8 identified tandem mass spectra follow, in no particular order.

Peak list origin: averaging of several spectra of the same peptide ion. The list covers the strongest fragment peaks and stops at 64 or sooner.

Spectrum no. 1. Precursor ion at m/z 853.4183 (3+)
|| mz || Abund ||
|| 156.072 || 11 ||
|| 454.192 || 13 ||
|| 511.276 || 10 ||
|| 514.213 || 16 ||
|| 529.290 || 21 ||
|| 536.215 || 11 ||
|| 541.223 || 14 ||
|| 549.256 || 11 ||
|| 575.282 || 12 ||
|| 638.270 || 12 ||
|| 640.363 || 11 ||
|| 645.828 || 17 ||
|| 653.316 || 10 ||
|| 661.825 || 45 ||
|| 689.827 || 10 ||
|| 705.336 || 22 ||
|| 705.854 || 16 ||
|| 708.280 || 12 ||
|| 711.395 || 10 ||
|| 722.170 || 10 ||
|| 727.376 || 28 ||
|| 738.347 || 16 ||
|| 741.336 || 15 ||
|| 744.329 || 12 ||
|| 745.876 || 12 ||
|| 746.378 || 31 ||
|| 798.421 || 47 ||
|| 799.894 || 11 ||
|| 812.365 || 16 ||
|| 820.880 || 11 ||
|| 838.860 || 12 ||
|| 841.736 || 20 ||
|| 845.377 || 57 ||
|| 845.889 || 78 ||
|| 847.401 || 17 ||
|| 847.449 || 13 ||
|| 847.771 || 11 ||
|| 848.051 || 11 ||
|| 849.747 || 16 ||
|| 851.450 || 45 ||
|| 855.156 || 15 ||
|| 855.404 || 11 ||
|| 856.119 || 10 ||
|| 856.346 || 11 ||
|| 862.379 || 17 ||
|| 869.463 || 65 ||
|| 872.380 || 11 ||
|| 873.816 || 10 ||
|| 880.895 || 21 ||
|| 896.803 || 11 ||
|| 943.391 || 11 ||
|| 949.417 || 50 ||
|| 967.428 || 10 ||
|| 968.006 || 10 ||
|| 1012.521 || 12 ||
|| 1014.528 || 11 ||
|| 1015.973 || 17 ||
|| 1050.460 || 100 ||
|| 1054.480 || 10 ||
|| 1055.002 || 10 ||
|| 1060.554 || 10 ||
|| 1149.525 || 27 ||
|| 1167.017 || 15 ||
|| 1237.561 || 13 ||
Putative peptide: ILGSSAPTAAPNNQSVTSDATMEAPK
Assignment confidence: 0.90
Competing matches: none found
Monoisotopic mass: 2557.2330 Da
Intensity explained: 48%
Peaks accounted for:
- 1050.460: y(10)
- 845.889: y(16)^2+ iso1
- 869.463: b(10)
- 845.377: y(16)^2+
- 949.417: y(9)
- 798.421: b(9)
- 851.450: b(10)-H2O
- 1149.525: y(11)
- 880.895: y(17)^2+
- 529.290: b(6)
- 862.379: y(8)
- 847.401: precursor-H2O^3+
- 541.223: PNNQS internal
- 454.192: PNNQ internal
- 575.282: y(5)
- 872.380: y(17)-NH3^2+
- 511.276: b(6)-H2O

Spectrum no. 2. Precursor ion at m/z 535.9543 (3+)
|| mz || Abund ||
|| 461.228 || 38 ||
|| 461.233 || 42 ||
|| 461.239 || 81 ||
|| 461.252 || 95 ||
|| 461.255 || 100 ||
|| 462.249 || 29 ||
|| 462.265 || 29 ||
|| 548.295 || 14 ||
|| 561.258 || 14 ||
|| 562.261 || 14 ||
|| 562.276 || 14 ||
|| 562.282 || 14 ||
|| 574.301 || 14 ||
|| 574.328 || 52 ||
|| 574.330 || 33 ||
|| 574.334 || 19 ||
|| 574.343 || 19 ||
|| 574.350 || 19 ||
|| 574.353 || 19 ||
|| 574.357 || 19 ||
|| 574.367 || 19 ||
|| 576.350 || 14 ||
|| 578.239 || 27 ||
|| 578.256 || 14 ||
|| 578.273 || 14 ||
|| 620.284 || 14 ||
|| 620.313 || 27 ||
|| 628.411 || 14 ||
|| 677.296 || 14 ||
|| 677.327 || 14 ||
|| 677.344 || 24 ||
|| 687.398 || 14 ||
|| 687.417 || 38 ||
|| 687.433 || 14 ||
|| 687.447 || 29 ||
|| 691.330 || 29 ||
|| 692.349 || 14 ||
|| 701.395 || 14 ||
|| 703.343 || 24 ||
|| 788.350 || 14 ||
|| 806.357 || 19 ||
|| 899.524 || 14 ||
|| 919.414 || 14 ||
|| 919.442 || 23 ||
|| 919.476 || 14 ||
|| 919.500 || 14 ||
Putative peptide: IDDIYAVELIGGATR
Assignment confidence: 0.90
Competing matches: none found
Monoisotopic mass: 1604.8410 Da
Intensity explained: 23%
Peaks accounted for:
- 461.252: y(5)
- 687.417: y(7)
- 574.330: y(6)
- 462.249: y(5) iso1
- 691.330: b(6)
- 919.442: b(8)
- 620.284: b(5)

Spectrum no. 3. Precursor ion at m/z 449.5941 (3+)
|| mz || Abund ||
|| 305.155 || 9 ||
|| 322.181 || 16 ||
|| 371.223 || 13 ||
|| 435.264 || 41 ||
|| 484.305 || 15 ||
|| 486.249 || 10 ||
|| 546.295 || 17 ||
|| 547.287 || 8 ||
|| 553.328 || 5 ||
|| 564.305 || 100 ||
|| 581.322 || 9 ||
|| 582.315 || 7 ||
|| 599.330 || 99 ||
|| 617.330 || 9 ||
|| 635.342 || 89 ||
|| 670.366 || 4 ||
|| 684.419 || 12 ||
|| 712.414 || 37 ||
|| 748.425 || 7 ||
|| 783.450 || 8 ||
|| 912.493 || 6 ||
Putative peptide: KEILDIAEIFR
Assignment confidence: 0.99
Competing matches: none found
Monoisotopic mass: 1345.7606 Da
Intensity explained: 94%
Peaks accounted for:
- 564.305: y(4)
- 599.330: b(5)
- 635.342: y(5)
- 435.264: y(3)
- 712.414: b(6)
- 546.295: y(4)-H2O
- 322.181: y(2)
- 484.305: b(4)
- 371.223: b(3)
- 684.419: a(6)
- 581.322: b(5)-H2O
- 617.330: y(5)-H2O
- 305.155: y(2)-NH3
- 783.450: b(7)
- 748.425: y(6)
- 912.493: b(8)

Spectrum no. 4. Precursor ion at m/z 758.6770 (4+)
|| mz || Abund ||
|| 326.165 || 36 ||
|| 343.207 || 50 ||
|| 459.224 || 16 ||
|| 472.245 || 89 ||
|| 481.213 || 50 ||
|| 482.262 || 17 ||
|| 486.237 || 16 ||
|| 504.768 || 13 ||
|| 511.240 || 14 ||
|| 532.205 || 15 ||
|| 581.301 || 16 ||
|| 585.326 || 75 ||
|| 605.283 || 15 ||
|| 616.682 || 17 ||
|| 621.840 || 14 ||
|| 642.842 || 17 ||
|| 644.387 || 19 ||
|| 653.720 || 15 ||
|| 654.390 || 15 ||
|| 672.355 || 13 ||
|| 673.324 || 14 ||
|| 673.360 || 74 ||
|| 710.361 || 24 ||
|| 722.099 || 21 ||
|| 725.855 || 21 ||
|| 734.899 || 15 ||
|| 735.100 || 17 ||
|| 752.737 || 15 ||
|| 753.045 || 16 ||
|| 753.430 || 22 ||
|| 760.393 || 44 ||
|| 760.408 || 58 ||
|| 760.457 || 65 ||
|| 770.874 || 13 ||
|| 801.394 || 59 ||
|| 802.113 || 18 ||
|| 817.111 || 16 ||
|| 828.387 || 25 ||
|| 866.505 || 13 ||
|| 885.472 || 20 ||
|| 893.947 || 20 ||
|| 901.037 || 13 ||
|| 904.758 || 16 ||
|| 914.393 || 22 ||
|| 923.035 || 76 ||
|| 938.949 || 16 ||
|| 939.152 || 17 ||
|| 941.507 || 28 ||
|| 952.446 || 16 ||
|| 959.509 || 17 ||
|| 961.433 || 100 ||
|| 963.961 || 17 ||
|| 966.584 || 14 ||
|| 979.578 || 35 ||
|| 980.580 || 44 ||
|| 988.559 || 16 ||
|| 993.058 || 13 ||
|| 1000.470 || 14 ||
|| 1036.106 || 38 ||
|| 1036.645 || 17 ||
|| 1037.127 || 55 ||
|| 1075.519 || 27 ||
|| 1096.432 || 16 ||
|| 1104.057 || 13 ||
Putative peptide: KGITAIQLDIKPAGIPLDIIC[Carbamidomethyl]ESLEPAR
Assignment confidence: 0.90
Competing matches: none found
Monoisotopic mass: 3030.6787 Da
Intensity explained: 40%
Peaks accounted for:
- 961.433: y(8)
- 472.245: y(4)
- 923.035: b(18)^2+
- 585.326: y(5)
- 760.457: b(15)^2+
- 801.394: y(7)
- 481.213: y(8)^2+
- 343.207: y(3)
- 1036.106: b(20)^2+
- 326.165: PLD internal
- 979.578: b(19)^2+
- 672.355: y(6)
- 1104.057: y(20)^2+

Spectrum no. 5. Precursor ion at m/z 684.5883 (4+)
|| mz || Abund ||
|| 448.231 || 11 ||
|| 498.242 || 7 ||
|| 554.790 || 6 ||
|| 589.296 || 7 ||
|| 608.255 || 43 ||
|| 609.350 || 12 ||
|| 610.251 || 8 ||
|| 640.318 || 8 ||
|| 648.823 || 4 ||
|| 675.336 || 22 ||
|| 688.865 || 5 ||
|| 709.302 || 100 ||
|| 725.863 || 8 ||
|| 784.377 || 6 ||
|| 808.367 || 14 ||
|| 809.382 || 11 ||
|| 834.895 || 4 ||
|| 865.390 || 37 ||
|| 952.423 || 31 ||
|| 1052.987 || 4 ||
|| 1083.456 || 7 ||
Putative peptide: LATPTFGDLNHLISATMSGVTC[Carbamidomethyl]C[Carbamidomethyl]LR
Assignment confidence: 0.90
Competing matches: none found
Monoisotopic mass: 2734.3241 Da
Intensity explained: 73%
Peaks accounted for:
- 709.302: y(5)
- 608.255: y(4)
- 865.390: y(7)
- 952.423: y(8)
- 808.367: y(6)
- 809.382: y(6) iso1
- 448.231: y(3)
- 1083.456: y(9)
- 1052.987: y(19)^2+

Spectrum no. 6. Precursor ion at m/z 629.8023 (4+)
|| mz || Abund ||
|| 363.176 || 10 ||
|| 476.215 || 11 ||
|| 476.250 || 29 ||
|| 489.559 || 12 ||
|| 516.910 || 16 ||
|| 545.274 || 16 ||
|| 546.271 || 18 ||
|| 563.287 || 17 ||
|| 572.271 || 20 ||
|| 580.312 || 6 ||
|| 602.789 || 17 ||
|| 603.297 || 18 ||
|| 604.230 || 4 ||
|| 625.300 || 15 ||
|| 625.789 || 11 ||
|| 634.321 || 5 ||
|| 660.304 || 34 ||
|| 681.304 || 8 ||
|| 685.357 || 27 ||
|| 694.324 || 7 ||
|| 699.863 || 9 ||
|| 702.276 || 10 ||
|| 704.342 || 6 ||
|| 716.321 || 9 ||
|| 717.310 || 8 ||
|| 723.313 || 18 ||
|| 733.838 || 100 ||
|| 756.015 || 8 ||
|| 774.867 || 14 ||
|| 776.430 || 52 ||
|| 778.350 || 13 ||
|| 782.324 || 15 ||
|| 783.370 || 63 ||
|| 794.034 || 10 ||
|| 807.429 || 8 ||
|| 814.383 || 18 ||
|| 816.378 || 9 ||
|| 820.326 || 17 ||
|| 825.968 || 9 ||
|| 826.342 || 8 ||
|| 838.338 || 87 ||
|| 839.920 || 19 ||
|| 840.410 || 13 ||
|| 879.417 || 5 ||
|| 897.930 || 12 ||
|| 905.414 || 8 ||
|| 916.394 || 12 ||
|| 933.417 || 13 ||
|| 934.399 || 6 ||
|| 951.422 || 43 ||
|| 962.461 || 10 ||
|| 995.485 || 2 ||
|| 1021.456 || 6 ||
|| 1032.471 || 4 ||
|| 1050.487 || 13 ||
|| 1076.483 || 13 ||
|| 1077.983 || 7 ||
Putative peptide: HPQISC[Carbamidomethyl]DLVFDKDFELSHNSK
Assignment confidence: 0.99
Competing matches: none found
Monoisotopic mass: 2515.1802 Da
Intensity explained: 71%
Peaks accounted for:
- 733.838: y(12)^2+
- 838.338: b(7)
- 783.370: y(13)^2+
- 951.422: b(8)
- 660.304: y(11)^2+
- 476.250: b(4)
- 685.357: y(6)
- 572.271: y(5)
- 839.920: y(14)^2+
- 603.297: y(10)^2+ iso1
- 723.313: b(6)
- 814.383: y(7)
- 820.326: b(7)-H2O
- 563.287: b(5)
- 602.789: y(10)^2+
- 545.274: b(5)-H2O
- 625.300: precursor-H2O^4+
- 774.867: y(13)-NH3^2+
- 840.410: y(14)^2+ iso1
- 1076.483: y(9)
- 1050.487: b(9)
- 933.417: b(8)-H2O
- 778.350: b(13)^2+
- 916.394: b(15)^2+
- 489.559: y(12)^3+
- 476.215: b(8)^2+
- 363.176: b(3)
- 934.399: b(8)-NH3
- 1032.471: b(9)-H2O

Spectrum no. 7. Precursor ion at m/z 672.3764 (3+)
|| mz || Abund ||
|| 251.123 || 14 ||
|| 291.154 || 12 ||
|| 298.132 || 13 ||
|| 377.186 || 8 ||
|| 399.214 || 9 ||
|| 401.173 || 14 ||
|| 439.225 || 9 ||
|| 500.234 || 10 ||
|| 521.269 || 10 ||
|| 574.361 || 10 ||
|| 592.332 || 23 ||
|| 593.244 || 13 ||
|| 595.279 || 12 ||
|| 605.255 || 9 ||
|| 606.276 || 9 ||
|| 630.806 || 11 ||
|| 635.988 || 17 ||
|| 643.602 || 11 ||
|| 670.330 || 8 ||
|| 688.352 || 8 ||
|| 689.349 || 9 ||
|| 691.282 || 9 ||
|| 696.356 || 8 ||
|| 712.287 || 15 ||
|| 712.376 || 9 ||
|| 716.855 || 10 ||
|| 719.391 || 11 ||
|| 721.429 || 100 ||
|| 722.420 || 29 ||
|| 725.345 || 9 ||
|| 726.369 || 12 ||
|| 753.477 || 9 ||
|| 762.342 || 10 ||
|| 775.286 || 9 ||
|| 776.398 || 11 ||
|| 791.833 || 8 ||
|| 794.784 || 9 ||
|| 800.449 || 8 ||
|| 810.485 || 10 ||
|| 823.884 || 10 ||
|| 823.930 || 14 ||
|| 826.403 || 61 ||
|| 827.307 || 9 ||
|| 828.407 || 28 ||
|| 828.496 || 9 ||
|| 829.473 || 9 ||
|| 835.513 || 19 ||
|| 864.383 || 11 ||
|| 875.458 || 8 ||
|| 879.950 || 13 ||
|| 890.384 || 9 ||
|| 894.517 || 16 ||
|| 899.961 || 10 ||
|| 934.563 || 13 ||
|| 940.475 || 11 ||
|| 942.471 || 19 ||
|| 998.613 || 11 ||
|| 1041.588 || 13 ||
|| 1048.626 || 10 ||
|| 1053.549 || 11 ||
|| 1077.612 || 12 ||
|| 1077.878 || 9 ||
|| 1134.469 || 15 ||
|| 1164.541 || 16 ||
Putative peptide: HIPLIFLQNITGFMVGSK
Assignment confidence: 0.90
Competing matches: none found
Monoisotopic mass: 2014.1074 Da
Intensity explained: 25%
Peaks accounted for:
- 721.429: b(6)
- 826.403: y(8)
- 1164.541: y(11)-NH3
- 1053.549: y(10)
- 521.269: y(5)
- 574.361: b(5)
- 712.376: y(13)-H2O^2+
- 725.345: y(7)

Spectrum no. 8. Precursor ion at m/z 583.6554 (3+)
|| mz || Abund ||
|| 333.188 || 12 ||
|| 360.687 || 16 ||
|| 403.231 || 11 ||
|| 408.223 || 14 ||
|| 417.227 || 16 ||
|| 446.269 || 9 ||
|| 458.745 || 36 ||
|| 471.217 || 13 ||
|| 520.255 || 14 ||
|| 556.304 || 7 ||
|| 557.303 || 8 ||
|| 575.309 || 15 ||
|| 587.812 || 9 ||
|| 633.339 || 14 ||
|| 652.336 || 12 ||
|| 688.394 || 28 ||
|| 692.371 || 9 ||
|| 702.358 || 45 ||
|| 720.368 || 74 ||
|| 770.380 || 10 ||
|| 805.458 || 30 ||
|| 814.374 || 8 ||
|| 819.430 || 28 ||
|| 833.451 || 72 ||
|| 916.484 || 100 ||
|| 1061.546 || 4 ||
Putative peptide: HRPEISLPMLELWK
Assignment confidence: 0.99
Competing matches: none found
Monoisotopic mass: 1747.9443 Da
Intensity explained: 96%
Peaks accounted for:
- 916.484: y(7)
- 720.368: b(6)
- 833.451: b(7)
- 702.358: b(6)-H2O
- 458.745: y(7)^2+
- 805.458: a(7)
- 688.394: y(5)
- 819.430: y(6)
- 360.687: b(6)^2+
- 417.227: b(7)^2+
- 575.309: y(4)
- 408.223: b(7)-H2O^2+
- 633.339: b(5)
- 520.255: b(4)
- 471.217: PMLE internal
- 652.336: b(11)^2+
- 333.188: y(2)
- 770.380: PMLELW internal
- 692.371: a(6)
- 446.269: y(3)
- 587.812: b(10)^2+
- 557.303: y(4)-H2O
- 1061.546: b(9)

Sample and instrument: Species sampled: Zea mays. Peptides were fragmented with CID.